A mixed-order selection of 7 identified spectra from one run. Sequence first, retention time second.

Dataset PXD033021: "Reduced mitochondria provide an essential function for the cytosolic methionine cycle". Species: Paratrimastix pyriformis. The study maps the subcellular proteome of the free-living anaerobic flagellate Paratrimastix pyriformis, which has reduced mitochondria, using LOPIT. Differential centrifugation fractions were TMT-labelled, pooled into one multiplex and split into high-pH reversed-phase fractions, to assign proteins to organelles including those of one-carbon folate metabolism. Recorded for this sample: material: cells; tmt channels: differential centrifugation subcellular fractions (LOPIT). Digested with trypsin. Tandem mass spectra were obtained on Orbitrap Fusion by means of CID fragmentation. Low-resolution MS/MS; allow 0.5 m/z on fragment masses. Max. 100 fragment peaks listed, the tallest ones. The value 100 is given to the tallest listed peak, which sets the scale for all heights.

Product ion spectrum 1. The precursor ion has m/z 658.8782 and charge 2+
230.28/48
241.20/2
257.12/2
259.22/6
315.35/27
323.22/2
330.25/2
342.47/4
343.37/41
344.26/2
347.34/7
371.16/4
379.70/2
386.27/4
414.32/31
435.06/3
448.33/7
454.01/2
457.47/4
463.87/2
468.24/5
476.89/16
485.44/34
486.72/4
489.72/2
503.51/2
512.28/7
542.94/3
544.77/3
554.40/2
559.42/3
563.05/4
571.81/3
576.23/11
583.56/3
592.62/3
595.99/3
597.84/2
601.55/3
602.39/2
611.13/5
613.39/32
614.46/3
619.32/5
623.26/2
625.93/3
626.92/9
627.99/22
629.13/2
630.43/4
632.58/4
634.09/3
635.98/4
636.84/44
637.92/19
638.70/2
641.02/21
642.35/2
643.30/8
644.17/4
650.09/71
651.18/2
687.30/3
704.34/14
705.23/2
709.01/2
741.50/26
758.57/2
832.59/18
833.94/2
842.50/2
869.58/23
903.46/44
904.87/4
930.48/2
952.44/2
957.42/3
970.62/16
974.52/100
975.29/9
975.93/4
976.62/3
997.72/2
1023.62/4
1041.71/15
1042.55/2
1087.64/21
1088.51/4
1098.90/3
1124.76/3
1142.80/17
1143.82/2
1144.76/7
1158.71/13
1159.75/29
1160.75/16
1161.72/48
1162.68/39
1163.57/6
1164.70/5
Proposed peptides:
  [TMT6plex]-LAAQQQTATR (confidence 0.99)
Fragment assignments: 259.22 = y2-NH3 | 315.35 = a1 | 330.25 = y3-NH3 | 343.37 = b1 | 347.34 = y3 | 386.27 = a2 | 414.32 = b2 | 448.33 = y4 | 457.47 = a3 | 485.44 = b3 | 559.42 = y5-NH3 | 576.23 = y5 | 613.39 = b4 | 614.46 = b4 isotope | 650.09 = prec-H2O²⁺ | 704.34 = y6 | 705.23 = y6 isotope | 741.50 = b5 | 832.59 = y7 | 869.58 = b6 | 903.46 = y8 | 970.62 = b7 | 974.52 = y9 | 1023.62 = b8-H2O | 1041.71 = b8 | 1042.55 = b8 isotope | 1124.76 = b9-H2O | 1142.80 = b9 | 1143.82 = b9 isotope
tR = 43.4 min

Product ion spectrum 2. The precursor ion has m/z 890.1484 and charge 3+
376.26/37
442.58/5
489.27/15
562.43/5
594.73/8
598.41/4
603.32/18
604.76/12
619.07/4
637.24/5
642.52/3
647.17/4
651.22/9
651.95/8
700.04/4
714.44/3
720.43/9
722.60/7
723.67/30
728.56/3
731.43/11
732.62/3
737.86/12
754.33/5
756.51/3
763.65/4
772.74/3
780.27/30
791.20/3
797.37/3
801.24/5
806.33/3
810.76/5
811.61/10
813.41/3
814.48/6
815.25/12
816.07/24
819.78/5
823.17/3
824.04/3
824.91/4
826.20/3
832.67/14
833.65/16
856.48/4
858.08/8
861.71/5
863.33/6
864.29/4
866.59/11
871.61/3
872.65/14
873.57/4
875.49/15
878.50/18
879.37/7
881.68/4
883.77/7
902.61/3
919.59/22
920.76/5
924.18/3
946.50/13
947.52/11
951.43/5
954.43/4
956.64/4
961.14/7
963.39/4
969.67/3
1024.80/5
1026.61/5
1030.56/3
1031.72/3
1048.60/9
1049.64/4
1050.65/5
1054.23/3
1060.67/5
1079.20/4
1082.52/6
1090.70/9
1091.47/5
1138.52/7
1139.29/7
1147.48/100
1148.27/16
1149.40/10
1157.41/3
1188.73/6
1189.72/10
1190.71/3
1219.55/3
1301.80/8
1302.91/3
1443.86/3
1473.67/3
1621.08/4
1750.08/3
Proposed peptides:
  [TMT6plex]-TM[Oxidation]LELLNQLDGFESTQNIK[TMT6plex] (confidence 0.99)
Fragment assignments: 376.26 = y1 | 489.27 = y2 | 603.32 = y3 | 651.22 = b9²⁺ | 714.44 = y4-NH3 | 720.43 = b4 | 731.43 = y4 | 732.62 = y4 isotope | 737.86 = b11²⁺ | 814.48 = y5-H2O | 832.67 = y5 | 833.65 = b5 | 866.59 = b13-H2O²⁺ | 875.49 = b13²⁺ | 919.59 = y6 | 920.76 = y6 isotope | 946.50 = b6 | 1048.60 = y7 | 1049.64 = y7 isotope | 1060.67 = b7 | 1090.70 = b17²⁺ | 1147.48 = b18²⁺ | 1188.73 = b8 | 1301.80 = b9 | 1302.91 = b9 isotope | 1473.67 = b11
tR = 144.2 min

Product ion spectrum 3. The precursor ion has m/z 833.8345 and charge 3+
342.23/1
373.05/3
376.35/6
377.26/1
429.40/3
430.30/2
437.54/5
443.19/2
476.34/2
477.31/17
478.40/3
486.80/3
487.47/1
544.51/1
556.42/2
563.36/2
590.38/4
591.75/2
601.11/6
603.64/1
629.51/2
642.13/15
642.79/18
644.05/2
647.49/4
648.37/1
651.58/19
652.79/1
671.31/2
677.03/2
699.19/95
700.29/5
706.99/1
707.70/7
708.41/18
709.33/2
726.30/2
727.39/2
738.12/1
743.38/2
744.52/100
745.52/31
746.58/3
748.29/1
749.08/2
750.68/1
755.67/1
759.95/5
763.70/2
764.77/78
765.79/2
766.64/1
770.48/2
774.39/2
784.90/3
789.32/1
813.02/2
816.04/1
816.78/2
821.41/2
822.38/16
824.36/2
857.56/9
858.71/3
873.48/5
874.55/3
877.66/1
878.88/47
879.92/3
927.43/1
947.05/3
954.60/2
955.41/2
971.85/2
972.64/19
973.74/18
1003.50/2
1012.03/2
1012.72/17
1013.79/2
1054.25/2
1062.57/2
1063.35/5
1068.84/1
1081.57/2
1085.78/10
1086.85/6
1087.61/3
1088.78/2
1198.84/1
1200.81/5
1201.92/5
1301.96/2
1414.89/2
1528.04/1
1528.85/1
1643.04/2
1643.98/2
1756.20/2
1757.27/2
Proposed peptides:
  [TMT6plex]-VFSPNVVDLTLIDLPGLTK[TMT6plex] (confidence 0.99)
Fragment assignments: 373.05 = y5²⁺ | 376.35 = y1 | 377.26 = y1 isotope | 429.40 = y6²⁺ | 476.34 = b2 | 477.31 = y2 | 478.40 = y2 isotope | 590.38 = y3 | 601.11 = b9²⁺ | 642.79 = b10-H2O²⁺ or b10-NH3²⁺ | 647.49 = y4 | 648.37 = y4 isotope | 651.58 = b10²⁺ | 699.19 = b11-H2O²⁺ | 708.41 = b11²⁺ | 744.52 = y5 | 745.52 = y5 isotope | 764.77 = y12²⁺ or b12²⁺ | 774.39 = b5 | 813.02 = b13-H2O²⁺ | 822.38 = b13²⁺ | 857.56 = y6 | 858.71 = y6 isotope | 873.48 = b6 | 874.55 = b6 isotope | 878.88 = b14²⁺ | 972.64 = y7 or b7 | 1012.72 = y17²⁺ | 1085.78 = y8 | 1086.85 = y8 isotope | 1198.84 = y9 | 1200.81 = b9 | 1201.92 = b9 isotope | 1414.89 = b11
tR = 181.7 min

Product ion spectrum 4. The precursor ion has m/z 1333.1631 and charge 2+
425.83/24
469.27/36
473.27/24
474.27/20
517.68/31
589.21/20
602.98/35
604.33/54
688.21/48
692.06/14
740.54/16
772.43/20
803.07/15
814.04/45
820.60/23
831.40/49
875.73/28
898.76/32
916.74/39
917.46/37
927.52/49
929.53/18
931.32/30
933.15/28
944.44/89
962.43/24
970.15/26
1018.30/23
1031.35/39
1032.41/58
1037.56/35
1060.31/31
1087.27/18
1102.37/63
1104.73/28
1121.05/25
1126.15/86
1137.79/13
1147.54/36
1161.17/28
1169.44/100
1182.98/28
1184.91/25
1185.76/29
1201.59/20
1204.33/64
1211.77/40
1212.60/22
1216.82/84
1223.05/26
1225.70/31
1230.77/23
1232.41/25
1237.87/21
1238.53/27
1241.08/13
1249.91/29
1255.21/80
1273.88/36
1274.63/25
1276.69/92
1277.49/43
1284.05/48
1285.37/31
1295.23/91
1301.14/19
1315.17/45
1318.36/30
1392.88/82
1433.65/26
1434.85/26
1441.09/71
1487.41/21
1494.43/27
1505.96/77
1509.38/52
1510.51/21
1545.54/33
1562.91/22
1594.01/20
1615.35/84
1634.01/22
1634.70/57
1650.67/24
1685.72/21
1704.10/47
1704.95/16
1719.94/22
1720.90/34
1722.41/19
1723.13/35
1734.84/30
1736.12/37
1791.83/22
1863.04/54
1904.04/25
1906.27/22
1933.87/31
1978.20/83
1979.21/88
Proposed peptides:
  [TMT6plex]-ISSINSISELC[Carbamidomethyl]EATGADVDEVAR (confidence 0.99)
Fragment assignments: 589.21 = y5 | 688.21 = y6 | 831.40 = b6 | 927.52 = b7-NH3 | 931.32 = y9 | 944.44 = b7 | 1031.35 = b8 | 1032.41 = y10 | 1232.41 = y12 | 1273.88 = b10 | 1392.88 = y13 | 1433.65 = b11 | 1505.96 = y14 | 1562.91 = b12 | 1634.01 = b13 | 1634.70 = y15 | 1734.84 = b14 | 1791.83 = b15 | 1863.04 = b16
tR = 131.6 min

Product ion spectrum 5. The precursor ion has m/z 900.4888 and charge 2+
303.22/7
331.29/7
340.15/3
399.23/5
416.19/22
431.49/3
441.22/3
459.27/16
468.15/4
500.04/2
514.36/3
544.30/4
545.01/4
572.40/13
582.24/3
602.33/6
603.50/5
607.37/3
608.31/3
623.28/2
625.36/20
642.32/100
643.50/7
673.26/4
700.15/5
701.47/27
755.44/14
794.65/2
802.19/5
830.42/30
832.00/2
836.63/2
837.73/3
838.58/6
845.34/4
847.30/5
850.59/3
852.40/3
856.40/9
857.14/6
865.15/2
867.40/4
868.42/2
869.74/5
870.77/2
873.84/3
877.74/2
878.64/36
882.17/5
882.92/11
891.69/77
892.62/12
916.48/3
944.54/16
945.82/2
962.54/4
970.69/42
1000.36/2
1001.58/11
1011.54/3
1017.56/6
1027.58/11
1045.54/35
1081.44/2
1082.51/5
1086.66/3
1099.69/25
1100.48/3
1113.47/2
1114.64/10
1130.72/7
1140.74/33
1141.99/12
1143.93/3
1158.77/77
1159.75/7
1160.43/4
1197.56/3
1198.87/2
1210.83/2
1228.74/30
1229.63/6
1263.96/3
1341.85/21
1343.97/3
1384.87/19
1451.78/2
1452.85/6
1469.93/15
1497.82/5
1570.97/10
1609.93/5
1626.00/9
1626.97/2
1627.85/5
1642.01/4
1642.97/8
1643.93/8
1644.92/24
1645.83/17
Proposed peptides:
  [TMT6plex]-TQLEENTIPEIQR (confidence 0.99)
Fragment assignments: 331.29 = b1 | 399.23 = y3-NH3 | 416.19 = y3 | 441.22 = b2-H2O | 459.27 = b2 | 544.30 = a3 | 572.40 = b3 | 625.36 = y5-NH3 | 642.32 = y5 | 643.50 = y5 isotope | 701.47 = b4 | 755.44 = y6 | 830.42 = b5 | 838.58 = y7-H2O | 856.40 = y7 | 891.69 = prec-H2O²⁺ | 944.54 = b6 | 970.69 = y8 | 1027.58 = b7-H2O | 1045.54 = b7 | 1082.51 = y9-NH3 | 1099.69 = y9 | 1130.72 = a8 | 1140.74 = b8-H2O | 1158.77 = b8 | 1159.75 = b8 isotope | 1228.74 = y10 | 1229.63 = y10 isotope | 1341.85 = y11 | 1384.87 = b10 | 1451.78 = y12-H2O | 1452.85 = y12-NH3 | 1469.93 = y12 | 1497.82 = b11 | 1626.00 = b12 | 1626.97 = b12 isotope
tR = 89.9 min

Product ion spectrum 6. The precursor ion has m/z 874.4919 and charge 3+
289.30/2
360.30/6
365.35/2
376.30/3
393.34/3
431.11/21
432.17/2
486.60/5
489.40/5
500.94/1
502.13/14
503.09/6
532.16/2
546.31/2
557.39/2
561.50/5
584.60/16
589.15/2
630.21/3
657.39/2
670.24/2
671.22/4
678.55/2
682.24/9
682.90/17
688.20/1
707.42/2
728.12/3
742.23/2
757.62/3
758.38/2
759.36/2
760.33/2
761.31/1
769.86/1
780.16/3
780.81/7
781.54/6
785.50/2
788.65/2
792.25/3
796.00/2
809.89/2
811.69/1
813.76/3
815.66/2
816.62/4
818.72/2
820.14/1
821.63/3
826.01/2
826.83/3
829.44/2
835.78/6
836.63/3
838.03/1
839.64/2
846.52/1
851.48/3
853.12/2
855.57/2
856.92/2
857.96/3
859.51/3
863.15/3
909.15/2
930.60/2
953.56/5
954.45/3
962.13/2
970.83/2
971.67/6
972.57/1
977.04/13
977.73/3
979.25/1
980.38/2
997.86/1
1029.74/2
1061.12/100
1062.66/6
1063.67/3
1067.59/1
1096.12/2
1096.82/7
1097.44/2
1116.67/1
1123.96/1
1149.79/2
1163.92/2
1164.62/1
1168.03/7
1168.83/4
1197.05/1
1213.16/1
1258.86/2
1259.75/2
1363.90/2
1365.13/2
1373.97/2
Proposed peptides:
  [Acetyl]-MDAAAPAPVPVPVPVPVPDAAQLK[TMT6plex] (confidence 0.99)
Fragment assignments: 289.30 = b2 | 360.30 = b3 | 376.30 = y1 | 431.11 = b4 | 432.17 = b4 isotope | 489.40 = y2 | 502.13 = b5 | 503.09 = b5 isotope | 584.60 = y9²⁺ | 670.24 = b7 | 678.55 = b14²⁺ | 682.90 = y11²⁺ | 728.12 = b15²⁺ | 780.81 = y13²⁺ | 953.56 = y7-H2O | 954.45 = y7-H2O isotope | 971.67 = y7 | 972.57 = y7 isotope | 977.04 = y17²⁺ | 1061.12 = y19²⁺ | 1062.66 = b11 | 1063.67 = b11 isotope | 1258.86 = b13
tR = 178.0 min

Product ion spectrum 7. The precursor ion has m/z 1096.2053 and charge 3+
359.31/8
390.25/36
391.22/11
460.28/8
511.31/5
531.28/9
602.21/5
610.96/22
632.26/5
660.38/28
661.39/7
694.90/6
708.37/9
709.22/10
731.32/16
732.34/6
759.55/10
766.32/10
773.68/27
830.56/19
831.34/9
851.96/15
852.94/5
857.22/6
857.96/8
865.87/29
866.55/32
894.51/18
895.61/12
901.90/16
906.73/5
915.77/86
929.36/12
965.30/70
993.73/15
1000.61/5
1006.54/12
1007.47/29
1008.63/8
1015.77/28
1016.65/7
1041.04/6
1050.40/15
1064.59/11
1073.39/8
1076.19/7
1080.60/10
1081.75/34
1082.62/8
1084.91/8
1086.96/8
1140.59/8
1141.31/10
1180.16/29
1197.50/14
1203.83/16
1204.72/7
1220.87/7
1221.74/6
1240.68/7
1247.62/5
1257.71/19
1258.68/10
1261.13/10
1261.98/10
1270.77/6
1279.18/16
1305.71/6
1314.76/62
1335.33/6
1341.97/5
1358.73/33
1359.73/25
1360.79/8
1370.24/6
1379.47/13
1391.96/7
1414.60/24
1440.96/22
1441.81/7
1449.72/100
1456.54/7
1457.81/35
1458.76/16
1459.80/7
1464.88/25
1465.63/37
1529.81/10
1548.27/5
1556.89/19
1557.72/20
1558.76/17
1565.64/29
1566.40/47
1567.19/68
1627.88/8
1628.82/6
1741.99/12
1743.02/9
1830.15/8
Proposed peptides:
  [TMT6plex]-ETAEAYLGRPVENAVVTC[Carbamidomethyl]PAYFNDSQR (confidence 0.99)
Fragment assignments: 359.31 = b1 | 390.25 = y3 | 391.22 = y3 isotope | 460.28 = b2 | 531.28 = b3 | 610.96 = b9²⁺ | 660.38 = b4 | 661.39 = b4 isotope | 709.22 = b11²⁺ | 731.32 = b5 | 732.34 = b5 isotope | 766.32 = y6 | 773.68 = b12²⁺ | 830.56 = b13²⁺ | 865.87 = b14²⁺ | 894.51 = b6 | 895.61 = b6 isotope | 915.77 = b15²⁺ | 929.36 = y7 | 965.30 = b16²⁺ | 1000.61 = y8 | 1006.54 = b17-H2O²⁺ | 1007.47 = b7 | 1008.63 = b7 isotope | 1015.77 = b17²⁺ | 1064.59 = b8 | 1080.60 = y9-NH3 | 1140.59 = y20²⁺ | 1197.50 = y21²⁺ | 1220.87 = b9 | 1221.74 = b9 isotope | 1240.68 = y10-NH3 | 1257.71 = y10 | 1258.68 = y10 isotope | 1261.13 = b21²⁺ | 1358.73 = y11 | 1359.73 = y11 isotope | 1391.96 = b23²⁺ | 1414.60 = y25²⁺ | 1457.81 = y12 | 1458.76 = y12 isotope | 1464.88 = y26²⁺ | 1556.89 = b26²⁺ or y13 | 1627.88 = y14 | 1628.82 = y14 isotope | 1741.99 = y15 | 1743.02 = y15 isotope | 1830.15 = b15
tR = 109.7 min